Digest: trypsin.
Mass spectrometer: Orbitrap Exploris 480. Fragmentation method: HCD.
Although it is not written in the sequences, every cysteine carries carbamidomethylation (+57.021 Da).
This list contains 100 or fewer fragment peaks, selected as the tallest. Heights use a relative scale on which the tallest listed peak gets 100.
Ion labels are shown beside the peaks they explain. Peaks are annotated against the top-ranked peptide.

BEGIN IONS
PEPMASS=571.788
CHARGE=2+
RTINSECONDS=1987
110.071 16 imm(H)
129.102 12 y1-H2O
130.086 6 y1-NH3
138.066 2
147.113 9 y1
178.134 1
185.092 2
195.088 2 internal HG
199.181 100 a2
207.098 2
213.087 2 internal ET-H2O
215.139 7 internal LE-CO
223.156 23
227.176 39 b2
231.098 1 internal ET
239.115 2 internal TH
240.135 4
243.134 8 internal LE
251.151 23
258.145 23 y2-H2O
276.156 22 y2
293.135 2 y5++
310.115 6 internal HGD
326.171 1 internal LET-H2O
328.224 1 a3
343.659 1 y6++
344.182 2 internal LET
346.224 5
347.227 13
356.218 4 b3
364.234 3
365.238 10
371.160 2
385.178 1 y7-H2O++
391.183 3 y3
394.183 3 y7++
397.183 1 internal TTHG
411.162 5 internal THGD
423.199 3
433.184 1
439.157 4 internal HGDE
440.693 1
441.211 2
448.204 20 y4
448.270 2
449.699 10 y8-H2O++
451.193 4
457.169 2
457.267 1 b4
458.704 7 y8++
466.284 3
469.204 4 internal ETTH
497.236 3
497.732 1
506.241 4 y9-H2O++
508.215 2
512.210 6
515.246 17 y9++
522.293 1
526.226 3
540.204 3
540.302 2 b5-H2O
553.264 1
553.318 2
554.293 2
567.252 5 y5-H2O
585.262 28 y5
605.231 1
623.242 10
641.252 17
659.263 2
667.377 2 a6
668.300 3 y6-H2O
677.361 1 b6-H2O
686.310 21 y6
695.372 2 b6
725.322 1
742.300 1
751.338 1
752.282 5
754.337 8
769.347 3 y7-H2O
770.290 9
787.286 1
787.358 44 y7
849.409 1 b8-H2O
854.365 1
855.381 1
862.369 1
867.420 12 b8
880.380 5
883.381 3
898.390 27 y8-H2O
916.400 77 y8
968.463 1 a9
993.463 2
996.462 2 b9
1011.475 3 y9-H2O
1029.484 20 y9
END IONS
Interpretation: LLETTHGDEK [99%]
Elemental formula: C48H79N13O19 | Calculated mass: 1141.5615 Da | Matched intensity: 75% | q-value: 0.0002 | Observed mass: 1141.561 Da